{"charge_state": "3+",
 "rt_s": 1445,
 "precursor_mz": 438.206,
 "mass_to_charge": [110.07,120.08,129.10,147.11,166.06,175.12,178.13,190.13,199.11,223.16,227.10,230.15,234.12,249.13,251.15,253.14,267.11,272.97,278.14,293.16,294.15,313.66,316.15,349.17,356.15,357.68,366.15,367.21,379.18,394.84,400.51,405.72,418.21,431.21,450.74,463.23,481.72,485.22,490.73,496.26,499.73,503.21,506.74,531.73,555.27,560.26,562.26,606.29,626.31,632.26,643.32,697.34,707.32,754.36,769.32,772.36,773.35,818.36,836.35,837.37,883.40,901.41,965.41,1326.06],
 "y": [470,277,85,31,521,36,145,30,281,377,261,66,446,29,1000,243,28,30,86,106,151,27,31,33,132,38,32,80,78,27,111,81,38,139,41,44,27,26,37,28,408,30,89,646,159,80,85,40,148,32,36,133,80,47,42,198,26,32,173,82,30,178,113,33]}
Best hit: LHPEEFEHM[Oxidation]K
Posterior probability: 0.99
Modifications: oxidation on M9
Elemental formula: C58H85N15O18S
Calculated monoisotopic mass: 1311.5918 Da
Bonds covered: 8 of 9
Taxon: Homo sapiens
Order not fixed by the main ion series: none
Ions assigned:
y1	147.11
y2	294.15
y3	431.21
y4	560.26
y5	707.32
y7	965.41
y8²⁺	531.73
y9³⁺	400.51
b2	251.15
b5	606.29
y1-H2O	129.10
y2-CH4SO	230.15
y3-CH4SO	367.21
y5-CH4SO	643.32
y6-CH4SO	772.36
y6-H2O	818.36
y7-CH4SO	901.41
y8-CH4SO²⁺	499.73
a2	223.16
internal-PE-CO	199.11
internal-PE	227.10
internal-EH	267.11
internal-PEE	356.15
internal-PEEF	503.21
internal-PEEFE	632.26
internal-PEEFEH	769.32
H immonium	110.07
F immonium	120.08

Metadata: Organism: Homo sapiens. MS2 fragmentation method: HCD.